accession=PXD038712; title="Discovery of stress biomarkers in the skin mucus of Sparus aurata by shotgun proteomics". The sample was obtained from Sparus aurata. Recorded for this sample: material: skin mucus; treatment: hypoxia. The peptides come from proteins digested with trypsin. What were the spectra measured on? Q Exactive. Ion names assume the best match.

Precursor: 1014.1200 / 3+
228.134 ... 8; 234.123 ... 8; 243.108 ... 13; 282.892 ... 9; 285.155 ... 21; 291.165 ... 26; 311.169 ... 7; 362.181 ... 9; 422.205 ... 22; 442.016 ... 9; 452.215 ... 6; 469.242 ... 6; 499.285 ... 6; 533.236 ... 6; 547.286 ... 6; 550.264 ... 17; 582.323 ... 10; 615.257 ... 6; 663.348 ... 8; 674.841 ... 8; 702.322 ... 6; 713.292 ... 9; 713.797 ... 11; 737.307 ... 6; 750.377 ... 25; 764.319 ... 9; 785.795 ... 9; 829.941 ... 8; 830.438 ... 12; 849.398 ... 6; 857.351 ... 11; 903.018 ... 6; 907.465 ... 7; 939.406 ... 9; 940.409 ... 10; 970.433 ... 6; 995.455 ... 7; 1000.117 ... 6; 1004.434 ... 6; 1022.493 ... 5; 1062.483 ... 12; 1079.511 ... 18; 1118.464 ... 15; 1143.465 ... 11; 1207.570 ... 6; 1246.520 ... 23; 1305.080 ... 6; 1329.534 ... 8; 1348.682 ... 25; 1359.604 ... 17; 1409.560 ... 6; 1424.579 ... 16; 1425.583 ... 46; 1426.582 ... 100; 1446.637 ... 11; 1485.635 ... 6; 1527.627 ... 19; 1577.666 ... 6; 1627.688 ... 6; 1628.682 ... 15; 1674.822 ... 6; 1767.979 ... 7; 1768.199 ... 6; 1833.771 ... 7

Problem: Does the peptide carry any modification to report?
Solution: Yes, this peptide has citrullination on R24.

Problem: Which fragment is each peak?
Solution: 291.165 y3 +SGK, 422.205 y4 +M, 550.264 y5 +Q, 663.348 y6 +I, 750.377 y7 +S, 907.465 y8 +R[Deamidated], 1022.493 y9 +D, 1079.511 y10 +G, 1207.570 y11 +Q, 243.108 b3 +GAN, 857.351 b9, 1118.464 b12 +GGF, 1246.520 b13 +Q, 1359.604 b14 +I, 1446.637 b15 +S, 1833.771 b20, 533.236 y5-NH3, 1062.483 y10-NH3, 1485.635 b16-H2O

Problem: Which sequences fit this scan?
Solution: GANFGGTDHGGFQISGGSGEQGDR[Deamidated]SIQMSGK, fairly confident

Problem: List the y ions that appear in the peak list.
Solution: y3, y4, y5, y6, y7, y8, y9, y10 and y11.

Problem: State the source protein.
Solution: AHNAK nucleoprotein (AHNAK, A0A671VWS5), residues 211 to 241.

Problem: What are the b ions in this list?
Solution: b3, b9, b12, b13, b14, b15 and b20.

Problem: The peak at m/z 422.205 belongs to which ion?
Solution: The signal at m/z 422.205 is annotated y4: the last 4 residues (MSGK), charge 1+.